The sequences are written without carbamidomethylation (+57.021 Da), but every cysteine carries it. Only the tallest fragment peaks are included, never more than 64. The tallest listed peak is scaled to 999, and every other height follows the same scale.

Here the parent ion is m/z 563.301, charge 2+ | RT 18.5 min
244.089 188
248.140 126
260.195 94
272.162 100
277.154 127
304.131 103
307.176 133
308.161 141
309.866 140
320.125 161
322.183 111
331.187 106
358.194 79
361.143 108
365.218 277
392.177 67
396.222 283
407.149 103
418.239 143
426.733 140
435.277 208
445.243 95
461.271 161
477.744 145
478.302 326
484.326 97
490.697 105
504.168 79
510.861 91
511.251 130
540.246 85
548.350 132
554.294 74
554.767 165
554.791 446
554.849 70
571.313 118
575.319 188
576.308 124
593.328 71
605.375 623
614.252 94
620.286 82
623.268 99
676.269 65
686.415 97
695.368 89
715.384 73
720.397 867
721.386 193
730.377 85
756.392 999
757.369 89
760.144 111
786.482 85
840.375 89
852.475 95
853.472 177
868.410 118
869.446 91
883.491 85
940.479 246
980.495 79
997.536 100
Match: QQIYDIFAK
Confidence: 0.99
Modifications: none
Formula: C53H80N12O15
Protein: ATP-dependent RNA helicase FAL1 (FAL1, Q12099)
Position in protein: 187-195
Measured neutral mass: 1124.587 Da
Stretches of unproven order: Q2-I3, F7-K9
Labelled peaks: 756.392 = y(6), 554.791 = parent-17^2+, 478.302 = y(4), 365.218 = y(3), 575.319 = y(5)-18, 461.271 = y(4)-17, 426.733 = y(7)-17^2+, 576.308 = y(5)-17, 997.536 = y(8), 554.294 = parent-18^2+, 593.328 = y(5)

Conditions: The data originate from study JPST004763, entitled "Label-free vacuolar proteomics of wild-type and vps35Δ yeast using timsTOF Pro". Species: Saccharomyces cerevisiae. Conditions of this sample: strain: BY4741; material: isolated vacuoles; genotype: vps35 deletion; time: stationary phase. For digestion, trypsin was used. Measurements were performed with timsTOF Pro as the instrument.